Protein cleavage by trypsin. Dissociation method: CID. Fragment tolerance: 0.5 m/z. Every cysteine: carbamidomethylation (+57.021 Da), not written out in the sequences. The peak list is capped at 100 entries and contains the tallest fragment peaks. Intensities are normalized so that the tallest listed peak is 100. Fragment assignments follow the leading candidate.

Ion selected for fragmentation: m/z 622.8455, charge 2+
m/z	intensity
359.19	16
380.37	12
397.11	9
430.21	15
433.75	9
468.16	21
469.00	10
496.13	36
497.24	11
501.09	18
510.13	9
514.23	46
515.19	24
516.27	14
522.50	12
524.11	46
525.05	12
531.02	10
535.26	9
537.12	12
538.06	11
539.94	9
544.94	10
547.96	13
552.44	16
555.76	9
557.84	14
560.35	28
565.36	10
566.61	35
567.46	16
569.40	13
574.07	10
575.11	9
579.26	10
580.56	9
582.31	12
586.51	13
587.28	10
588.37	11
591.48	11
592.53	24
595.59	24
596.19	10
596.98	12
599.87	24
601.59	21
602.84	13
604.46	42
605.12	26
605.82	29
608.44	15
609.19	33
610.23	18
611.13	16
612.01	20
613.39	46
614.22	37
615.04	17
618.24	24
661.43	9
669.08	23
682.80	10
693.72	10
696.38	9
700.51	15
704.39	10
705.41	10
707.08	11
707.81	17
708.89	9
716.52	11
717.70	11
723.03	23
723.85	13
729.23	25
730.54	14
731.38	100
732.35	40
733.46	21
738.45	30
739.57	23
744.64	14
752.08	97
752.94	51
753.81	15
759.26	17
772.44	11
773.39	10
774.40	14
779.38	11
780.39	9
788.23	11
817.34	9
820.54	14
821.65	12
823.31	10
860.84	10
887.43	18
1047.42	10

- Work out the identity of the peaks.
  359.19 y3
430.21 y4
618.24 y6
731.38 y7
887.43 y9
514.23 b5
397.11 b4-H2O
496.13 b5-H2O
609.19 b6-H2O
613.39 prec-H2O++
497.24 b5-H2O iso1
732.35 y7 iso1

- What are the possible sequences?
  EDLGVISTAAIR - 99%

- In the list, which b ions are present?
  b5.